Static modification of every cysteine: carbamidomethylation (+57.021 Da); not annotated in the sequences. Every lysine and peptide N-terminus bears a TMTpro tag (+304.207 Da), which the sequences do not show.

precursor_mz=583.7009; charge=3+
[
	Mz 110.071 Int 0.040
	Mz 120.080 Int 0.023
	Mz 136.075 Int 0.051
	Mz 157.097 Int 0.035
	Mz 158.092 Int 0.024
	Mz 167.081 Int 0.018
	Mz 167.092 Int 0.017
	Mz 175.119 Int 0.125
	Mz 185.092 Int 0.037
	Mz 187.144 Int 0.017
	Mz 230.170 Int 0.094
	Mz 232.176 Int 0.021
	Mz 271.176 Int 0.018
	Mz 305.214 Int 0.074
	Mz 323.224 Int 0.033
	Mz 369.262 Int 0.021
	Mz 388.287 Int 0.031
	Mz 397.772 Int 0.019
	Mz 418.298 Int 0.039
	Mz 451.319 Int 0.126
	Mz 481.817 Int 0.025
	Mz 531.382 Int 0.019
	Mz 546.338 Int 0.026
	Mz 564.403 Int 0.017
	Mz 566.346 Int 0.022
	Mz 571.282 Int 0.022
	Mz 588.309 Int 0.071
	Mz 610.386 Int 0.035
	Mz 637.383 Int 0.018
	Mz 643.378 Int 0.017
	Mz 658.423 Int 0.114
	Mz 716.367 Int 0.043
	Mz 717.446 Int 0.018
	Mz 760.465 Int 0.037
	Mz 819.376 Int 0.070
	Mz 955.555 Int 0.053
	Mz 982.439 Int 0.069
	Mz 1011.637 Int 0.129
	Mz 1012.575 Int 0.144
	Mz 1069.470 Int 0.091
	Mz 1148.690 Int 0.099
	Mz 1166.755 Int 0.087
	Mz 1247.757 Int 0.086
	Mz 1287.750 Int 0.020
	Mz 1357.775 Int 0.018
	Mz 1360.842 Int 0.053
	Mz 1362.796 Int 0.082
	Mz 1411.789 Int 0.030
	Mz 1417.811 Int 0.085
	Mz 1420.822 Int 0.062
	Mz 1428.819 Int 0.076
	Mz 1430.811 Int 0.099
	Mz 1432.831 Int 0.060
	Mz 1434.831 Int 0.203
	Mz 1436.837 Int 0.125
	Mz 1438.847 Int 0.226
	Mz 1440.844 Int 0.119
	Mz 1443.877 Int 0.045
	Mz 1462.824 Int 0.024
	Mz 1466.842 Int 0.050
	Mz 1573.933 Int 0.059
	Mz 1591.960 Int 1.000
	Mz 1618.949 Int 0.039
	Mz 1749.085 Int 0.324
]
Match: KGPAEGVLTLR
P(correct): 99%
PTMs: only the fixed ones
Molecular formula: C66[13C]14H139N17[15N]4O21
Calculated mass: 1748.0805 Da
Cleavages seen: 8 of 10
Order taken from the database: P3-A4, T9-L10
Marked peaks: 175.119 [y1] | 658.423 [y6] | 955.555 [y9] | 1012.575 [y10] | 369.262 [b1^2+] | 397.772 [b2^2+] | 481.817 [b4^2+] | 546.338 [b5^2+] | 1148.690 [b6] | 1247.757 [b7] | 1360.842 [b8] | 158.092 [y1-NH3] | 271.176 [y2-NH3] | 1443.877 [b9-H2O] | 1749.085 [prec] | 305.214 [cleaved tag]

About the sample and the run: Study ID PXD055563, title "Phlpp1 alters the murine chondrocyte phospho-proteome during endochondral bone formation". Sampled organism(s): Mus musculus. Digestion was done with trypsin. The peptides were measured on Orbitrap Fusion Lumos.